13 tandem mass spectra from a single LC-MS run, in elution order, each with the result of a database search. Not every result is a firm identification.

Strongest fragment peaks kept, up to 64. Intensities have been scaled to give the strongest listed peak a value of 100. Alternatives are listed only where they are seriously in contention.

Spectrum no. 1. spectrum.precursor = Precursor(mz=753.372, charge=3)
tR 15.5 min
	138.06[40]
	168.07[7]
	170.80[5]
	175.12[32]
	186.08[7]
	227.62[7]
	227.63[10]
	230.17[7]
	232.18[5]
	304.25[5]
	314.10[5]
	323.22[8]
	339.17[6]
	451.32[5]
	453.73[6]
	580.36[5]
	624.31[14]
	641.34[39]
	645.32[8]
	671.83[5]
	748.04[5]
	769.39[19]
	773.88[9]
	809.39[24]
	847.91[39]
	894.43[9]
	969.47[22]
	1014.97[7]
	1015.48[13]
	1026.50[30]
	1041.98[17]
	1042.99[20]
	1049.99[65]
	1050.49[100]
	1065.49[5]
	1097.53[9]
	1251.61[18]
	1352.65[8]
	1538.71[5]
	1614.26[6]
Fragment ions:
175.12 y1
227.62 y5-NH3^2+
339.17 PAGP[+15.9949] internal
453.73 b6^2+
624.31 y7-NH3
641.34 y7
645.32 b11^2+
769.39 y9
773.88 b14^2+
809.39 b15^2+
847.91 y19^2+
894.43 b17^2+
969.47 y11
1026.50 y12
1097.53 y13
1251.61 y15
1352.65 y16
1538.71 y18
Assignment: [+304.2071]-SGDRGETGPAGP[+15.9949]SGAP[+15.9949]GPAGAR [more likely than not, 70%]; or other [less likely, 30%]

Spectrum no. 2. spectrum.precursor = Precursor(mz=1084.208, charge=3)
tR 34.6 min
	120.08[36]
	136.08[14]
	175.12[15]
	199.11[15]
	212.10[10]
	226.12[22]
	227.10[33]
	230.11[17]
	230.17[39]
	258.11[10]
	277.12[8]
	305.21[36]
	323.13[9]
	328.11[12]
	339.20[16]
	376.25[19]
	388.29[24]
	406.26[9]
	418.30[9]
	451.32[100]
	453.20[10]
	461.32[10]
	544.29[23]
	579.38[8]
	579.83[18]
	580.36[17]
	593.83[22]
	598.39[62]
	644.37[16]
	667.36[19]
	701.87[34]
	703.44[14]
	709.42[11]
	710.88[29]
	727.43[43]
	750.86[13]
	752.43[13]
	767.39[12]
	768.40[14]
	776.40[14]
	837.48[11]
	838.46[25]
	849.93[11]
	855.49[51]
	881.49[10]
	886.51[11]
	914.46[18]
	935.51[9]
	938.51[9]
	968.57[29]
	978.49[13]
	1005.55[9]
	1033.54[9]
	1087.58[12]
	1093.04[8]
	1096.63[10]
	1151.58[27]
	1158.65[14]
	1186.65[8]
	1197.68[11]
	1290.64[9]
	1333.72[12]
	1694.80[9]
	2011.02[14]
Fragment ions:
120.08 immonium F
212.10 QT-H2O internal
230.11 QT internal
258.11 EQ internal
277.12 FE internal
305.21 whole tag
451.32 y1
461.32 b1
544.29 b8-H3PO4^2+
593.83 b9-H3PO4^2+
598.39 y2
667.36 b10-H3PO4^2+
703.44 b3
709.42 y3-H2O
710.88 b11-H3PO4^2+
727.43 y3
750.86 b11-H2O^2+
776.40 b12-H3PO4^2+
837.48 y4-H2O
838.46 y4-NH3
849.93 b13-H3PO4^2+
855.49 y4
886.51 b6-H3PO4
914.46 b14-H3PO4^2+
968.57 y5
978.49 b15-H3PO4^2+
1033.54 y14^2+
1087.58 b8-H3PO4
1093.04 b17-H3PO4^2+
1096.63 y6
1186.65 b9-H3PO4
1197.68 y7
1333.72 b10-H3PO4
Assignment: [+304.2071]-RIEGGS[+79.9663]SNVFSMFEQTQIQEFK[+304.2071] [about even, 50%]; or [+304.2071]-RIEGGSS[+79.9663]NVFSMFEQTQIQEFK[+304.2071] [about even, 45%]
The doubt is over which residue is modified.

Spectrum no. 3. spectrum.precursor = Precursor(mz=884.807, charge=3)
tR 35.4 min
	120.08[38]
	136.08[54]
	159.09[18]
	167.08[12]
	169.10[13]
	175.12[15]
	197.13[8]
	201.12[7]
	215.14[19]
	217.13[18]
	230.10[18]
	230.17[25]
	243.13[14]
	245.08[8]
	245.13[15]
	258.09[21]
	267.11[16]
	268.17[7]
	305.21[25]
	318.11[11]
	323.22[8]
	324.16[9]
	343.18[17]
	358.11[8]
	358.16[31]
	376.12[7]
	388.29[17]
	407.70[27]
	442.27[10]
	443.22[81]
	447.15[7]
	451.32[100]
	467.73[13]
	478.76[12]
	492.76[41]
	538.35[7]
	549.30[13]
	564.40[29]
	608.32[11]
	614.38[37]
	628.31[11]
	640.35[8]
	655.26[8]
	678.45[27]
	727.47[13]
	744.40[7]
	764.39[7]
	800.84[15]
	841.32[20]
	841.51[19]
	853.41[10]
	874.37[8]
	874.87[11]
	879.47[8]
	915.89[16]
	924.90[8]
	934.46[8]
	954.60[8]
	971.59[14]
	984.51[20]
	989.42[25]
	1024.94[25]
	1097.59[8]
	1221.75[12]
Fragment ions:
120.08 immonium F
136.08 immonium Y
215.14 a2
243.13 b2
268.17 PAV internal
305.21 whole tag
318.11 DMA internal
358.11 EDM-H2O internal
358.16 b3
376.12 EDM internal
447.15 EDMA internal
451.32 y1
564.40 y2
678.45 y3
841.51 y4
954.60 y5
1221.75 y8
Assignment: IEDMAMLTFLHEPAVLYNLK[+304.2071] [highly likely, 90%]
Residues the ladder does not order: I1-E2, M4-E12, P13-V15

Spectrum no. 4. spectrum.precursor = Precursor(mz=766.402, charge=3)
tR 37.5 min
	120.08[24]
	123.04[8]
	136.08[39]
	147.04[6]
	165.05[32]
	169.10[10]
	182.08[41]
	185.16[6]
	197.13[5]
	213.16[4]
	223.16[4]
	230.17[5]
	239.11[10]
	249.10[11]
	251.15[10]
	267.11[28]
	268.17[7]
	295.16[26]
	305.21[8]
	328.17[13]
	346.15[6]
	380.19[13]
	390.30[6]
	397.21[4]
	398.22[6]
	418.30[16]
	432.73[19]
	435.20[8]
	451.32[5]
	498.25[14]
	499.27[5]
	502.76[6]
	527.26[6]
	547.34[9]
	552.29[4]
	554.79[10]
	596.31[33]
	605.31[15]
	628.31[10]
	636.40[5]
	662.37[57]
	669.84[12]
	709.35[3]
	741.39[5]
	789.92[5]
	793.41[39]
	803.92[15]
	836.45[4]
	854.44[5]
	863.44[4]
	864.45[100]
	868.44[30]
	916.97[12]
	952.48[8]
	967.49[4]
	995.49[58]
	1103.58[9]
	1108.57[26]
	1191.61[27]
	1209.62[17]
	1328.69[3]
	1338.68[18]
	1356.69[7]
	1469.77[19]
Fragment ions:
120.08 immonium F
136.08 immonium Y
169.10 PA internal
182.08 y1
185.16 VL-CO internal
213.16 VL internal
223.16 LH-CO internal
239.11 HE-CO internal
249.10 HE-H2O internal
251.15 LH internal
267.11 HE internal
268.17 PAV internal
295.16 y2
305.21 whole tag
380.19 LHE internal
390.30 a1
397.21 EPAV internal
398.22 FLH internal
418.30 b1
435.20 HEPA internal
499.27 TFLH internal
527.26 FLHE internal
547.34 b2
662.37 b3
793.41 b4
803.92 b11^2+
836.45 a5
864.45 b5
868.44 b12^2+
916.97 b13^2+
952.48 b14^2+
967.49 a6
995.49 b6
1108.57 b7
1191.61 b8-H2O
1209.62 b8
1328.69 a9
1338.68 b9-H2O
1356.69 b9
1469.77 b10
Assignment: [+304.2071]-IEDMAMLTFLHEPAVLY [almost certain, 99%]
Residues the ladder does not order: none

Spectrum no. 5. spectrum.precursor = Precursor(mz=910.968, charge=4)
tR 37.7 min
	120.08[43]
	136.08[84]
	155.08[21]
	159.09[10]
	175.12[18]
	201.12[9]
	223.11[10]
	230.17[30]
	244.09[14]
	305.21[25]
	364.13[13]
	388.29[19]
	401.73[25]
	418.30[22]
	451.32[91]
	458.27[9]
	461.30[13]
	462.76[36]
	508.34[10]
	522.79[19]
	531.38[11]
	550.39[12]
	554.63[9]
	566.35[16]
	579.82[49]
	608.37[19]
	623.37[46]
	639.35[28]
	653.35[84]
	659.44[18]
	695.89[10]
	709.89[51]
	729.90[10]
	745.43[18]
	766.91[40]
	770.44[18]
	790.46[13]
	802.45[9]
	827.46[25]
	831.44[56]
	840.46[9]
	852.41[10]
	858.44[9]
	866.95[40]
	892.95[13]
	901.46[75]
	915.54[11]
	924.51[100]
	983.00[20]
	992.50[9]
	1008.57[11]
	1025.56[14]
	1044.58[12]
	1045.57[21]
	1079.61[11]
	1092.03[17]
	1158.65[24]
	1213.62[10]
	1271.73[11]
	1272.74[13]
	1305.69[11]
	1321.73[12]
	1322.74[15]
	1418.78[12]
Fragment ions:
120.08 immonium F
136.08 immonium Y
155.08 PG internal
201.12 SI internal
244.09 EN internal
305.21 whole tag
401.73 b5^2+
451.32 y1
458.27 b6^2+
461.30 b2
462.76 y6^2+
522.79 b7^2+
566.35 y2
579.82 b8^2+
608.37 b3
623.37 y3
653.35 b9^2+
709.89 b10^2+
745.43 b4
766.91 b11^2+
770.44 y4
802.45 b5
827.46 y5
831.44 b12^2+
858.44 b13-NH3^2+
866.95 b13^2+
901.46 b14-H2O^2+
915.54 b6
924.51 y6
983.00 b15-H2O^2+
1025.56 y7
1044.58 b7
1092.03 b17-H2O^2+
1213.62 y9
1305.69 b9
1418.78 b10
Assignment: [+304.2071]-GVFHGIENFINEASYMSILGMTPGFGDK[+304.2071] as its M+1 isotope [almost certain, 99%]
Residues the ladder does not order: G1-V2, S14-L19, G20-M21

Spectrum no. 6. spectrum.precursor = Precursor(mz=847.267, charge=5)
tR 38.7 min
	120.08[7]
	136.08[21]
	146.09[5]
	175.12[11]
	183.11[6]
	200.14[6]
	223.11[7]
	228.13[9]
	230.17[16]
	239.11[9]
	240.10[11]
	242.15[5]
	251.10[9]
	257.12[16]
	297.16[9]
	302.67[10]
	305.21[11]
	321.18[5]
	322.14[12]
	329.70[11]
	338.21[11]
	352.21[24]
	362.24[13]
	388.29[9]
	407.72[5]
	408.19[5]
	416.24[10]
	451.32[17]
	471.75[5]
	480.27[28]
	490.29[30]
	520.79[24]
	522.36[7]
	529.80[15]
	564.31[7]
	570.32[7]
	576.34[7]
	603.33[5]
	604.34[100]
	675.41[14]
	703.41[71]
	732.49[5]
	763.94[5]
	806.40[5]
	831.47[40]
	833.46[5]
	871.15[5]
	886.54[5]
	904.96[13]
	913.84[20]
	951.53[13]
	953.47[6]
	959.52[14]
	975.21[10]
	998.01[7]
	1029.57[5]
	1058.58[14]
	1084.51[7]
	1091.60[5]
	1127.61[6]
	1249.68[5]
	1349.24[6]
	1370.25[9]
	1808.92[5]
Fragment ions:
120.08 immonium F
136.08 immonium Y
175.12 y1
200.14 VQ-CO internal
223.11 SY-CO internal
228.13 VQ internal
242.15 AIG internal
251.10 SY internal
257.12 QQ internal
305.21 whole tag
322.14 SYA internal
362.24 b1
490.29 b2
576.34 a3
604.34 b3
675.41 a4
703.41 b4
806.40 y6
831.47 b5
833.46 y15^3+
871.15 y16^3+
904.96 y11^2+
913.84 y18^3+
951.53 y19^3+
953.47 y7
959.52 b6
975.21 y20^3+
998.01 y13^2+
1029.57 y21^3+
1058.58 precursor^4+
1084.51 y8
1091.60 y23^3+
1127.61 b8-H2O
1249.68 y15^2+
1349.24 b20-H2O^2+
1370.25 y18^2+
1808.92 y11
Assignment: [+304.2071]-GQNVQQVSYAIGALAK[+304.2071]SVYEK[+304.2071]MFNWMVTR as its M+1 isotope [almost certain, 99%]
Residues the ladder does not order: V7-S8, G12-A13, A15-K16, S17-V18, Y19-K21, N24-T28

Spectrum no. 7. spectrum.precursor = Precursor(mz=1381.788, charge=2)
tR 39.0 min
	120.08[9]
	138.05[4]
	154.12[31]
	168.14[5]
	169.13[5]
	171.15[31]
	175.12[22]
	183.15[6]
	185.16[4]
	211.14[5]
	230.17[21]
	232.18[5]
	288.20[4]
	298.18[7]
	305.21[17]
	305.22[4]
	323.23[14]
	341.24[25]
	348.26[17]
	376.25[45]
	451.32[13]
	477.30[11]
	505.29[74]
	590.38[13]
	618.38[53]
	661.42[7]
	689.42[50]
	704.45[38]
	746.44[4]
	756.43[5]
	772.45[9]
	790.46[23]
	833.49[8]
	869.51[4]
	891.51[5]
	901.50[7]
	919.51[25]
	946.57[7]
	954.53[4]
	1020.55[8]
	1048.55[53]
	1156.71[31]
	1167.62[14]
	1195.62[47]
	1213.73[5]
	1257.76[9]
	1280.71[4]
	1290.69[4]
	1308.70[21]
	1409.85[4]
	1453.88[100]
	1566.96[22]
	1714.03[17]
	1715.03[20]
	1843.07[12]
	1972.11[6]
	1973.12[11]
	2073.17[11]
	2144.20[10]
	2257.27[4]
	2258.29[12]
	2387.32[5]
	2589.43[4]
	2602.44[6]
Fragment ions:
120.08 immonium F
175.12 y1
183.15 LP-CO internal
211.14 LP internal
288.20 y2
298.18 PVT internal
305.21 whole tag
348.26 a1
376.25 b1
477.30 a2
505.29 b2
590.38 a3
618.38 b3
661.42 a4
689.42 b4
704.45 y6
772.45 b5-H2O
790.46 b5
833.49 y7
891.51 a6
901.50 b6-H2O
919.51 b6
946.57 y8
1020.55 a7
1048.55 b7
1156.71 y10
1167.62 a8
1195.62 b8
1257.76 y11
1280.71 a9
1290.69 b9-H2O
1308.70 b9
1453.88 y13
1566.96 y14
1714.03 y15
1715.03 y15 13C
1843.07 y16
1972.11 y17
1973.12 y17 13C
2073.17 y18
2144.20 y19
2257.27 y20
2258.29 y20 13C
Assignment: [+304.2071]-AELATEEFLPVTPILEGFVILR as its M+1 isotope [almost certain, 99%]
Residues the ladder does not order: P10-V11, P13-I14, G17-I20

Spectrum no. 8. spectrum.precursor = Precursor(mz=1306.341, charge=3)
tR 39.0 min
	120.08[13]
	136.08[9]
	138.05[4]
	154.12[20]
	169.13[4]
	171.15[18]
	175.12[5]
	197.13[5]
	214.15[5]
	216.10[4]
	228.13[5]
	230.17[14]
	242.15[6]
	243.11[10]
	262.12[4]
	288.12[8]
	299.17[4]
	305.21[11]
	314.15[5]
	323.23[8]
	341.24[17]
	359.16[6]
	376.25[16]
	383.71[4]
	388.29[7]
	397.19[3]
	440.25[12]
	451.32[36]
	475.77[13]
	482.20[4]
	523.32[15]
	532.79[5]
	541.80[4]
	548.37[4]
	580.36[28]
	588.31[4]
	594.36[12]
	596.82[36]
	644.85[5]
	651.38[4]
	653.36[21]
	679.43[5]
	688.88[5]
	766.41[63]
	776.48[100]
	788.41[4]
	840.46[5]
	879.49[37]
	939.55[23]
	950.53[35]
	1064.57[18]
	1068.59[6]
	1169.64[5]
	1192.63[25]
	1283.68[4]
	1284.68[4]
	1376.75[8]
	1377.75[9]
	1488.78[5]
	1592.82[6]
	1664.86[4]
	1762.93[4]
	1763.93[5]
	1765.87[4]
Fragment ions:
120.08 immonium F
136.08 immonium Y
169.13 PV-CO internal
197.13 PV internal
214.15 QL-CO internal
216.10 NT internal
228.13 VQ internal
242.15 QL internal
243.11 NQ internal
262.12 FN internal
288.12 ATD internal
299.17 IAN internal
305.21 whole tag
314.15 ANQ internal
359.16 ATDA internal
376.25 b1
451.32 y1
482.20 YGFN internal
523.32 b2
580.36 y2
594.36 b3
651.38 b4
679.43 y3
766.41 b5
776.48 y4
879.49 b6
939.55 y5
950.53 b7
1064.57 b8
1068.59 y6
1169.64 y7
1192.63 b9
1283.68 y8
1284.68 y8 13C
1376.75 b11
1377.75 b11 13C
1592.82 b13
1762.93 b15
1763.93 b15 13C
Assignment: [+304.2071]-AFAGDIANQLATDAVQIFGGYGFNTEYPVEK[+304.2071] as its M+2 isotope [about even, 55%]; or [+304.2071]-AFAGDIANQLATDAVQIFGGYGFN[+0.9840]TEYPVEK[+304.2071] as its M+1 isotope [about even, 40%]
Deamidation and a 13C precursor both add about 1 Da.

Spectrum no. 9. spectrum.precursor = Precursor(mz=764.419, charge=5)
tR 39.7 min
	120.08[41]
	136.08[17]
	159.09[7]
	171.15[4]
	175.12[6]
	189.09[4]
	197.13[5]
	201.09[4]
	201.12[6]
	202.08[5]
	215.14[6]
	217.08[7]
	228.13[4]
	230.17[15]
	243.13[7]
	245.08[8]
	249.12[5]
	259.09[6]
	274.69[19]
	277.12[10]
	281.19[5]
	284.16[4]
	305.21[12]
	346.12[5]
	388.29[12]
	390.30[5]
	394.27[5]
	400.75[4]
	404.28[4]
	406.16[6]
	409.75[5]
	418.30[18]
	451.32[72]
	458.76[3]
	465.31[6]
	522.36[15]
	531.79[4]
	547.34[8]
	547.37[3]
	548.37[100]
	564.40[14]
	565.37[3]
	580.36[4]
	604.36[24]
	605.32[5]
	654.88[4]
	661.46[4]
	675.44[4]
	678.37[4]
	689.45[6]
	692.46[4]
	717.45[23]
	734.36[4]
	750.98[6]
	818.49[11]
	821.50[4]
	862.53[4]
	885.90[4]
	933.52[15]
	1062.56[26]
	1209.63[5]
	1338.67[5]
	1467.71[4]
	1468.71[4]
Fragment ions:
120.08 immonium F
189.09 ST internal
197.13 LT-H2O internal
201.12 LS internal
202.08 SN internal
215.14 LT internal
217.08 TD internal
228.13 IN internal
243.13 EL internal
245.08 DE internal
249.12 EF-CO internal
259.09 EE internal
274.69 y2^2+
277.12 EF internal
305.21 whole tag
346.12 TDE internal
390.30 a1
406.16 EFE internal
418.30 b1
451.32 y1
547.34 b2
548.37 y2
604.36 b3
661.46 y3
689.45 a4
717.45 b4
818.49 b5
821.50 y13-H2O^2+
862.53 y5
933.52 b6
1062.56 b7
1209.63 b8
1338.67 b9
1467.71 b10
1468.71 b10 13C
Assignment: [+304.2071]-IEGLTDEFEELEFLSTINVGLTSISNLPK[+304.2071] as its M+1 isotope [highly likely, 95%]
Residues the ladder does not order: L11-I24, S25-N26

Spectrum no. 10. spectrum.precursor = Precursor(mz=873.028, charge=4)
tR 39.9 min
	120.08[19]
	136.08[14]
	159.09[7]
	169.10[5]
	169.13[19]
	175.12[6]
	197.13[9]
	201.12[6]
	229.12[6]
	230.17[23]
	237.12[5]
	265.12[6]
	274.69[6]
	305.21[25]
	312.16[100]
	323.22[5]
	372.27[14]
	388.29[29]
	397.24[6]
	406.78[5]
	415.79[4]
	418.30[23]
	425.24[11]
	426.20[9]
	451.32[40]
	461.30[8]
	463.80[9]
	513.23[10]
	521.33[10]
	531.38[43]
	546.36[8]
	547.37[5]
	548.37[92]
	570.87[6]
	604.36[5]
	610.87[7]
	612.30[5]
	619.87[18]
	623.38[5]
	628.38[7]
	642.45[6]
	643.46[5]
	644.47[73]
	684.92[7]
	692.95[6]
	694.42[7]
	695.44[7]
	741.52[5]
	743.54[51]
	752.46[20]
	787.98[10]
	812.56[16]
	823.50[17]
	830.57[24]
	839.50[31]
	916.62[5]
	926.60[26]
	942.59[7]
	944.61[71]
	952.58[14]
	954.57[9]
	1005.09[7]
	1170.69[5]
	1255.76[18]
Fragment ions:
120.08 immonium F
136.08 immonium Y
159.09 immonium W
169.13 PV-CO internal
197.13 PV internal
201.12 IS internal
229.12 DI internal
237.12 TY-CO internal
265.12 TY internal
274.69 y2^2+
305.21 whole tag
312.16 PVD internal
418.30 b1
425.24 PVDI internal
426.20 NPVD internal
451.32 y1
531.38 b2
548.37 y2
644.47 b3
692.95 y7^2+
695.44 y3
743.54 b4
752.46 y4
812.56 b5-H2O
830.57 b5
839.50 y5
916.62 a6
926.60 b6-H2O
944.61 b6
952.58 y6
1255.76 b9
Assignment: [+304.2071]-LLIVSNPVDILTYVAWK[+304.2071]ISGFPK[+304.2071] as its M+3 isotope [almost certain, 99%]
Residues the ladder does not order: P7-D9, I10-W16

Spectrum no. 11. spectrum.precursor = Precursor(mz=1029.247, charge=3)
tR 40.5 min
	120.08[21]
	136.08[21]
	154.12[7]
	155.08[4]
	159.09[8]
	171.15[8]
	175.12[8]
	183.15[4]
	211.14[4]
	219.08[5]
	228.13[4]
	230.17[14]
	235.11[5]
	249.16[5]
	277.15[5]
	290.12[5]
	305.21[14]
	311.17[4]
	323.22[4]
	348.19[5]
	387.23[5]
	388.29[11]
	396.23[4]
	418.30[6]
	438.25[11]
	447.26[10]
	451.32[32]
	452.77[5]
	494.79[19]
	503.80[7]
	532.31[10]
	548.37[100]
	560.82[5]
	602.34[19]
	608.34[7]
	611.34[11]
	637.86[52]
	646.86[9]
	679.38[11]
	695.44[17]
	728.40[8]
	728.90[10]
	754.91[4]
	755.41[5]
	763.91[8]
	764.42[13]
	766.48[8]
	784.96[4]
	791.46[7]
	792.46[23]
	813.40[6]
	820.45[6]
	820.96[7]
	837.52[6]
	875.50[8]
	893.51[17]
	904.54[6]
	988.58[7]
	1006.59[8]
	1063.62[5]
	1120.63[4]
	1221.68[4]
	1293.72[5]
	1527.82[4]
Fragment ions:
120.08 immonium F
136.08 immonium Y
219.08 AM[+15.9949] internal
228.13 LGG internal
235.11 AY internal
249.16 IY-CO internal
277.15 IY internal
290.12 AM[+15.9949]A internal
305.21 whole tag
348.19 YAI internal
451.32 y1
548.37 y2
608.34 b3
679.38 b4
695.44 y3
766.48 y4
792.46 b5
837.52 y5
875.50 b6-H2O
893.51 b6
988.58 b7-H2O
1006.59 b7
1063.62 b8
1120.63 b9
1221.68 b10
Assignment: [+304.2071]-ATMALTLGGTAYAIYLLAM[+15.9949]AAFPK[+304.2071] as its M+2 isotope [almost certain, 99%]
Residues the ladder does not order: A1-M3, A11-M19

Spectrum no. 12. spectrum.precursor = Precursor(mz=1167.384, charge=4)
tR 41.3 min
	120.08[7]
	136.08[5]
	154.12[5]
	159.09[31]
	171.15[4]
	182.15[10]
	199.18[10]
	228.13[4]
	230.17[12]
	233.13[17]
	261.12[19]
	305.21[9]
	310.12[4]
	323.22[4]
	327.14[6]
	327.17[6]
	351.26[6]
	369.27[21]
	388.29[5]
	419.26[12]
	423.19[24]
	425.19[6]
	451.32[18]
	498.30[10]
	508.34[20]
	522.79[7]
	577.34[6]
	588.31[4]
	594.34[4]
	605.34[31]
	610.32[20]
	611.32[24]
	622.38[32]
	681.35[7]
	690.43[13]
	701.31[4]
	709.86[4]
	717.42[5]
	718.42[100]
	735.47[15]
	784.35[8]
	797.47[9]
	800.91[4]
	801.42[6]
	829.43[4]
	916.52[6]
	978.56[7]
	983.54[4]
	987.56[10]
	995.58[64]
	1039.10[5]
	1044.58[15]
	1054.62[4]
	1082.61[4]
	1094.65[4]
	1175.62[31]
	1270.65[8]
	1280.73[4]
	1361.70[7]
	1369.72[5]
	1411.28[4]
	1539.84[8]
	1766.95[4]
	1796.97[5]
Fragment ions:
136.08 immonium Y
159.09 immonium W
228.13 IN internal
233.13 PY-CO internal
261.12 PY internal
305.21 whole tag
327.17 PTAG internal
419.26 b1
451.32 y1
498.30 y6^2+
508.34 y2
577.34 a2
588.31 b2-NH3
605.34 b2
622.38 y3
690.43 a3
718.42 b3
735.47 y4
797.47 b4-H2O
916.52 b5
978.56 y6-NH3
987.56 b6
995.58 y6
1039.10 y14^2+
1044.58 b7
1094.65 y7
1175.62 b8
1280.73 y8
1361.70 b9
Assignment: [+304.2071]-NWIPTAGMWGTVGAVGLVWATDWRLILDWVPYINGK[+304.2071] as its M+2 isotope [highly likely, 90%]
Residues the ladder does not order: P4-T5, G10-D22, W23-D28, P31-Y32

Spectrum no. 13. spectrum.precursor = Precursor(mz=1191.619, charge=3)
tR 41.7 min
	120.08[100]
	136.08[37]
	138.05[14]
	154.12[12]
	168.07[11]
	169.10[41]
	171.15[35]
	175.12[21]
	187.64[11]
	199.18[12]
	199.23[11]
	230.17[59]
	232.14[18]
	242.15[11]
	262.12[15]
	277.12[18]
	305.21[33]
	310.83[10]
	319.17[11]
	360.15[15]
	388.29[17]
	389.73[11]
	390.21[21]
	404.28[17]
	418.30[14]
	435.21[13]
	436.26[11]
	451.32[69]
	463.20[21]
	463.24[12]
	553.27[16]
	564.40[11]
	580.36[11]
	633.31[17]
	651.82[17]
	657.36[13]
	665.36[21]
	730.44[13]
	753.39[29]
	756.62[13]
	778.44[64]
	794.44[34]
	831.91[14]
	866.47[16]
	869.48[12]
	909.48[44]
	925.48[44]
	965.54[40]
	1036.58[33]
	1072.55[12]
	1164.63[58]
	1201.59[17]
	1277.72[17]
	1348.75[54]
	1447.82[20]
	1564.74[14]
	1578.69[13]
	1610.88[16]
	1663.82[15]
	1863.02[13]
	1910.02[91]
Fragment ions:
120.08 immonium F
136.08 immonium Y
169.10 PA internal
175.12 y1
232.14 y2
242.15 QI internal
262.12 FN internal
277.12 FE internal
305.21 whole tag
319.17 y3
390.21 y4
436.26 b1
463.20 PAMY internal
553.27 y5
633.31 PAMYVA internal
665.36 b3
753.39 y7
778.44 b4
866.47 y8
925.48 b5
965.54 y9
1036.58 y10
1072.55 b6
1164.63 y11
1201.59 b7
1277.72 y12
1348.75 y13
1447.82 y14
1610.88 y15
1910.02 y18
Assignment: [+304.2071]-MTQIM[+15.9949]FETFNVPAMYVAIQAVLSLYASGR as its M+1 isotope [highly likely, 90%]; or [+304.2071]-MTQIM[+15.9949]FETFN[+0.9840]VPAMYVAIQAVLSLYASGR [less likely, 10%]
Deamidation and a 13C precursor both add about 1 Da.
Residues the ladder does not order: T2-Q3, T8-V11, P12-M14, S23-L24

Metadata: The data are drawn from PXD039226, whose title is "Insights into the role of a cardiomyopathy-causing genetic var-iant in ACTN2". The sample derives from Mus musculus. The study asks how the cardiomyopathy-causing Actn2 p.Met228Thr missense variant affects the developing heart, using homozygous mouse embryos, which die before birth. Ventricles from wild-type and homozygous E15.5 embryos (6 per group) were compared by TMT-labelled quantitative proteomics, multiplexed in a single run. E15.5 ventricular samples prepared and TMTpro 16-plex labelled with the EasyPep mini MS sample prep kit; LC-MS/MS on a Q Exactive HF; Proteome Discoverer 2.2 search against UniProt at 5% FDR. Recorded for this sample: strain: C57BL/6J; material: embryonic heart ventricle; time: embryonic day 15.5; multiplexed genotypes: wild type and homozygous Actn2 p.Met228Thr (6 each). Proteins were digested with trypsin. MS/MS acquired on Q Exactive HF.